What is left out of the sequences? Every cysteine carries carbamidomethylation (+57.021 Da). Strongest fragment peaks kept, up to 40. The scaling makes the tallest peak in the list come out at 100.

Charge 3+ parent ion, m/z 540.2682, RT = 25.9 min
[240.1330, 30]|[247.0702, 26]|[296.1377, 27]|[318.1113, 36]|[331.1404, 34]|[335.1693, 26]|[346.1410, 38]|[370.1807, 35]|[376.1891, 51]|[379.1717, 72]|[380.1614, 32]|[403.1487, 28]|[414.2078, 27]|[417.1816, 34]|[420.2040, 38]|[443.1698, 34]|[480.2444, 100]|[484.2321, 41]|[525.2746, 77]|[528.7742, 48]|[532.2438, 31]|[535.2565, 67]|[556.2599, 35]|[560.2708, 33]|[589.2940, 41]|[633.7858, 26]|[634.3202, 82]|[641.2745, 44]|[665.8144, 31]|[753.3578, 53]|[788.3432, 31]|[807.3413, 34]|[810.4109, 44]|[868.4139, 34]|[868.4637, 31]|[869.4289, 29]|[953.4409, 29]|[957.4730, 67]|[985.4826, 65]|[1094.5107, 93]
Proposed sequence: HGTTKPESFVMDAAK - 90%
Theoretical neutral mass: 1617.7821 Da | Intensity explained: 49% | Cleavages seen: 6 of 14 | Measured neutral mass: 1617.783 Da | Stretches of unproven order: H1-T3, T4-K5, P6-E7, S8-F9, M11-D12, A13-K15
Matched peaks: 535.2565 is y5, 634.3202 is y6, 868.4139 is y8, 1094.5107 is y10, 296.1377 is b3, 525.2746 is b5, 376.1891 is b7^2, 985.4826 is b9, 665.8144 is b12^2, 379.1717 is b4-18, 484.2321 is b9-18^2, 957.4730 is a9, 318.1113 is internal-MDA, 346.1410 is internal-VMD, 417.1816 is internal-VMDA, 560.2708 is internal-PESFV

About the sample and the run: Enzyme: trypsin. The data come from timsTOF Pro.